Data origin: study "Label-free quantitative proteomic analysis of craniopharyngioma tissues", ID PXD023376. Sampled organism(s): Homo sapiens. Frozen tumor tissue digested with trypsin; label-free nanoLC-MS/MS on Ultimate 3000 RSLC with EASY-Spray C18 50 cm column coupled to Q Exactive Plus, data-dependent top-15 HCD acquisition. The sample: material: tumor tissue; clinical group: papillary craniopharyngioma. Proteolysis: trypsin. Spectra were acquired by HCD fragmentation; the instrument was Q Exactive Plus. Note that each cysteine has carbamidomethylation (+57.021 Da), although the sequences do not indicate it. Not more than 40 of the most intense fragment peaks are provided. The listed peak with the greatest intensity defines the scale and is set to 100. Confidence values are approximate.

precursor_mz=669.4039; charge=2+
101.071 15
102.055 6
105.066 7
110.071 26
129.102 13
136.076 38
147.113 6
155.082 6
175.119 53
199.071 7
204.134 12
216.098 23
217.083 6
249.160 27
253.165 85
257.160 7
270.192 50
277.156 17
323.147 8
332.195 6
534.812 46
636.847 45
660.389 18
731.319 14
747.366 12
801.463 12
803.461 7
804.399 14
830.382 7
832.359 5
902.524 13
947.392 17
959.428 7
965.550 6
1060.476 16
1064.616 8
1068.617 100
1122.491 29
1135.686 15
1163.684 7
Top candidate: LRPGIVQSGGVVR (moderate, 80%)
Peak annotations: 101.07 is imm(Q) | 155.08 is internal-PG | 175.12 is y1 | 216.10 is internal-QS | 253.17 is b2-NH3 | 257.16 is y2-NH3 | 270.19 is b2 | 534.81 is y11^2 | 801.46 is y8 | 965.55 is b10 | 1064.62 is b11 | 1068.62 is y11 | 1135.69 is a12 | 1163.68 is b12